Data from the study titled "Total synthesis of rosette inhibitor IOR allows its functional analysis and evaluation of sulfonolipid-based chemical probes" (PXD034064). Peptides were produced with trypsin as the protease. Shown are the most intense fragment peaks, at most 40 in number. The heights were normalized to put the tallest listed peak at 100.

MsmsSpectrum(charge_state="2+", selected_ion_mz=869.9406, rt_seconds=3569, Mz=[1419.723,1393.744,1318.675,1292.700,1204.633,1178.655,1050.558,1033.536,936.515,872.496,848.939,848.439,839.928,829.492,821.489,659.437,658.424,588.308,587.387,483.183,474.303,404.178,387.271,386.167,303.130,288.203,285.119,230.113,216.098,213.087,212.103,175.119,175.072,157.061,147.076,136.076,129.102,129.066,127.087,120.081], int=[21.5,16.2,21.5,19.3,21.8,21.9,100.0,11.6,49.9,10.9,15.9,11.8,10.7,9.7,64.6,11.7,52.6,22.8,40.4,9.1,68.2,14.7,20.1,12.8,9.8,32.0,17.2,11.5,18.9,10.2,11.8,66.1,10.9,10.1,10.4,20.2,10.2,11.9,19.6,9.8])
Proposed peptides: {"SSQTNK(carb)NDYALSVLR": "85%", "something else": "15%"}
PTMs: carbamylation on K6; Formula: C72H119N23O27; Error: +1.2 ppm; Share of listed intensity explained: 76%; Bonds covered: 12 of 14; Protein match: protein-tyrosine-phosphatase (PTSG_00947, F2TXY6); Organism: Salpingoeca rosetta; Precursor neutral mass: 1737.867 Da; Residues whose order the peaks leave open: N5-K6
Ions assigned:
- 136.076: immonium Y
- 147.076: a2
- 157.061: b2-H2O
- 175.072: b2
- 175.119: y1
- 212.103: int(QT-H2O)
- 216.098: int(SQ)
- 230.113: int(QT)
- 285.119: b3-H2O
- 288.203: y2
- 303.130: b3
- 386.167: b4-H2O
- 387.271: y3
- 404.178: b4
- 474.303: y4
- 587.387: y5
- 658.424: y6
- 821.489: y7
- 936.515: y8
- 1033.536: y9-NH3
- 1050.558: y9
- 1204.633: y10-NH3
- 1318.675: y11-NH3
- 1419.723: y12-NH3